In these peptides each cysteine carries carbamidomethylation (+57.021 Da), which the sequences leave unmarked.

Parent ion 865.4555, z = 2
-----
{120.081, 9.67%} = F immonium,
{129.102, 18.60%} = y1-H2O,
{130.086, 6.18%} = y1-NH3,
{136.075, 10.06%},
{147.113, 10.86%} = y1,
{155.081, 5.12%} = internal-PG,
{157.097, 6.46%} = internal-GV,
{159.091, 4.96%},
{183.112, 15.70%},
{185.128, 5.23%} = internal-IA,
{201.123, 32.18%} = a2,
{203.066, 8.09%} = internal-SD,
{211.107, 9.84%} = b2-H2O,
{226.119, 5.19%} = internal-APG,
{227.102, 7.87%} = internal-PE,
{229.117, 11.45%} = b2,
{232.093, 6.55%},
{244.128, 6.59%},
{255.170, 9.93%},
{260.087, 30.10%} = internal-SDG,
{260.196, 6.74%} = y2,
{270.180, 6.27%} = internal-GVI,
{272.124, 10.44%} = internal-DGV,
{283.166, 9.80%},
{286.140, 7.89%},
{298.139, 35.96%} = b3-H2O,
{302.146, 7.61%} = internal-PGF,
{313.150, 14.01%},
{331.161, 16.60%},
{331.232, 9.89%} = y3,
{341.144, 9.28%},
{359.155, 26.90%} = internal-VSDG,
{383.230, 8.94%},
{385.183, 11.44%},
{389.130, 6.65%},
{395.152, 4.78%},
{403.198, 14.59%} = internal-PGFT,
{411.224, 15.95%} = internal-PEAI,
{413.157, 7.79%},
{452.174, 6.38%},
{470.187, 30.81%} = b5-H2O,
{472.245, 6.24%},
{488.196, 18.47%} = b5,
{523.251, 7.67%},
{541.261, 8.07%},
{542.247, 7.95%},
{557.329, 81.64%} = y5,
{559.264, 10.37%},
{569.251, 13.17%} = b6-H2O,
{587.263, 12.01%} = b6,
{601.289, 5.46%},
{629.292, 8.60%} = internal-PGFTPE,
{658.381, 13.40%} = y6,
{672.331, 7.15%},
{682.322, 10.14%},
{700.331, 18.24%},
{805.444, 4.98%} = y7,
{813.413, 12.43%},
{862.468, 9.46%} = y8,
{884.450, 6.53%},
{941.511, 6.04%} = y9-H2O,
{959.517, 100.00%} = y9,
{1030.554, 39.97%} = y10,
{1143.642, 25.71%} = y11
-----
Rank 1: EVSDGVIAPGFTPEAIK
P(correct): 99%
Other possibilities: nothing close
Chemical formula: C78H124N18O26 | Precursor mass error: +1.8 ppm | Explained intensity: 72% | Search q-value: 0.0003 | Measured neutral mass: 1728.896 Da | Order not fixed by the main ion series: E1-V2, S3-G5, P13-E14

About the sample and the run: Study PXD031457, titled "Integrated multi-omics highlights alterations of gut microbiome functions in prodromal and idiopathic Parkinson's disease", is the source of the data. Multi-omics study (metagenomics, metatranscriptomics, metabolomics and metaproteomics) of fecal microbiomes from people with Parkinson's disease, people with idiopathic REM sleep behaviour disorder (a prodrome of Parkinson's disease) and healthy controls. These runs are label-free metaproteomics of stool samples, aimed at functional differences of the gut microbiome between the groups. Conditions of this sample: organism: human gut metagenome; material: feces. Enzymatic digestion was performed using trypsin. Data acquired on Q Exactive HF.